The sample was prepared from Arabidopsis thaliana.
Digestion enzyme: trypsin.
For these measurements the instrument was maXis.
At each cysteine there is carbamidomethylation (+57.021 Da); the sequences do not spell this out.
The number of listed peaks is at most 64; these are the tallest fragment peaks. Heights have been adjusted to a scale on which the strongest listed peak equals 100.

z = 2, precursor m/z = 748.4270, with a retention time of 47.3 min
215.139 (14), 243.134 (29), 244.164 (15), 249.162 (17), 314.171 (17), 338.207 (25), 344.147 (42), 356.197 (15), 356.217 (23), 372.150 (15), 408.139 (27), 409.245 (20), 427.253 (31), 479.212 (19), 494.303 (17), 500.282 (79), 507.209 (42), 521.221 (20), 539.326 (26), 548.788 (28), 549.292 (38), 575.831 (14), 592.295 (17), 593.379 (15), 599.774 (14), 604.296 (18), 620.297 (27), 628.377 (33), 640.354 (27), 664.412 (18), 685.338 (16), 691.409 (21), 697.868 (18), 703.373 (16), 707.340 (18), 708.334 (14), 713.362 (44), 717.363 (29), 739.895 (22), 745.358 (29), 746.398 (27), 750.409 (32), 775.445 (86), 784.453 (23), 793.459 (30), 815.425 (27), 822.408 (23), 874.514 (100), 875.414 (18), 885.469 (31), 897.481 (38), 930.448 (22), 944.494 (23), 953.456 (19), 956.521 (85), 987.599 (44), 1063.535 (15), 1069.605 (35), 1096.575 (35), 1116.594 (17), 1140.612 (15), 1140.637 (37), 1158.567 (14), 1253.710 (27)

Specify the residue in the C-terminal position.
Lysine (K)

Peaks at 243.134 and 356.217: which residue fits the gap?
A difference of 113.083 is observed; it matches leucine or isoleucine (L/I), residue mass 113.084.

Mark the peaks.
215.139	a2
243.134	b2
244.164	y2
338.207	b3-H2O
356.217	b3
409.245	b4-H2O
427.253	b4
593.379	y5
664.412	y6
775.445	y7-H2O
793.459	y7
885.469	b8-H2O
956.521	y8
1069.605	y9
1140.637	y10
1253.710	y11

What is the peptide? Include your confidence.
EILALYEAHVLPK (0.98)

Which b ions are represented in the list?
b2, b3 and b4.

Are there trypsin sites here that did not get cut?
There are none.

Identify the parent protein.
Guanylate-binding family protein (GBPL3, F4KG14), residues 1052 to 1064 (other genes whose proteins hold it: 2).